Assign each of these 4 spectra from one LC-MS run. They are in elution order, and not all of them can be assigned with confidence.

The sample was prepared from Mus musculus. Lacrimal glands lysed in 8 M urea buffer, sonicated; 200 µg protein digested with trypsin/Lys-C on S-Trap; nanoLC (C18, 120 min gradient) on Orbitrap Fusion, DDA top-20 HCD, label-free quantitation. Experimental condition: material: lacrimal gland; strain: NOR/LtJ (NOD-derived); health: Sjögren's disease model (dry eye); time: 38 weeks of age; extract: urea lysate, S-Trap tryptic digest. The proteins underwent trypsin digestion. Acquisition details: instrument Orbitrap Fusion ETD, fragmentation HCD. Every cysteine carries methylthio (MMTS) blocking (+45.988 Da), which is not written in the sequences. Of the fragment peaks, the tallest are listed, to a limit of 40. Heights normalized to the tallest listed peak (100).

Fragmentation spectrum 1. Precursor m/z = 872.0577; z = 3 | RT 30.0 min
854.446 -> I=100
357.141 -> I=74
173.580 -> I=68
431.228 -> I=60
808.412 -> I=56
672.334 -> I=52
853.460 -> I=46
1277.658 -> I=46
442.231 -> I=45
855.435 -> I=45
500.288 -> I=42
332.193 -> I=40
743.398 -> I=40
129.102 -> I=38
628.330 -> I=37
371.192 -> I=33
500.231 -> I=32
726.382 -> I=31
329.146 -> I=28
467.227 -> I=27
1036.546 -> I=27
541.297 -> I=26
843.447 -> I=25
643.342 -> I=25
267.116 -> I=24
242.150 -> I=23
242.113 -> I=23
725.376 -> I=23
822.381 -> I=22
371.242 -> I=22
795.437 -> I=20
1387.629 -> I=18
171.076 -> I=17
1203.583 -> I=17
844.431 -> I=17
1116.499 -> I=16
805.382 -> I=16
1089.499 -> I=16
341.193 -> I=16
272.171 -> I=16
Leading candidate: unassigned

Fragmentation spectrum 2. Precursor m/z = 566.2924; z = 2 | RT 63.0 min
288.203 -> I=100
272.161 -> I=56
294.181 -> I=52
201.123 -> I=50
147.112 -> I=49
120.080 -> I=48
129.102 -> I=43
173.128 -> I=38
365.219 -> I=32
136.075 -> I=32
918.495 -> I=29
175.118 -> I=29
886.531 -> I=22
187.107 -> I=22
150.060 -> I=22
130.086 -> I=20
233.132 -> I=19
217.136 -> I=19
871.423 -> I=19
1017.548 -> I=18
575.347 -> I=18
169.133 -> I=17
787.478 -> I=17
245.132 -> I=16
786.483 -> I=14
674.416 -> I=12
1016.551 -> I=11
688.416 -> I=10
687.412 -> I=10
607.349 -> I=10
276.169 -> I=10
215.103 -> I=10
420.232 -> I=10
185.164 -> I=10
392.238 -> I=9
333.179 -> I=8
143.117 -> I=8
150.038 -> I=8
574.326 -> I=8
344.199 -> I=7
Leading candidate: none found

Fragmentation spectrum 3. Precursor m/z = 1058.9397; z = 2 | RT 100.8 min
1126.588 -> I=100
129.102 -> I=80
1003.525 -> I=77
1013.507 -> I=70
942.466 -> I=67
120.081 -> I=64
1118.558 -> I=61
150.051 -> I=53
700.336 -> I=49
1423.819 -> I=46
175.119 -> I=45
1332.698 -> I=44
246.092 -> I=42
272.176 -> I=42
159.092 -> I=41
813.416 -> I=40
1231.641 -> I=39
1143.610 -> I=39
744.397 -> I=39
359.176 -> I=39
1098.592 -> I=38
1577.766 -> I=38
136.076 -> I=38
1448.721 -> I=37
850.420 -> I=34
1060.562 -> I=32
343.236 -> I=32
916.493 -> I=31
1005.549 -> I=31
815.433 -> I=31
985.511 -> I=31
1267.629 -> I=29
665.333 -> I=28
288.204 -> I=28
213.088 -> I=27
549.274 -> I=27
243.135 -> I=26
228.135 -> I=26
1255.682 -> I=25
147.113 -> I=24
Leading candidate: none found

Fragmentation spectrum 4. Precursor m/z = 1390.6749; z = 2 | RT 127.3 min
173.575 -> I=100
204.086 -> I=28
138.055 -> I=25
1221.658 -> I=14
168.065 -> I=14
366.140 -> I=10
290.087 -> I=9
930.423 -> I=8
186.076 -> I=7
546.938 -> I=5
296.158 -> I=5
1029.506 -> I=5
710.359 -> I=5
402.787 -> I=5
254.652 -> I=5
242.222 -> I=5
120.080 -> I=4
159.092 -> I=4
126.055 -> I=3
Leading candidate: no peptide assigned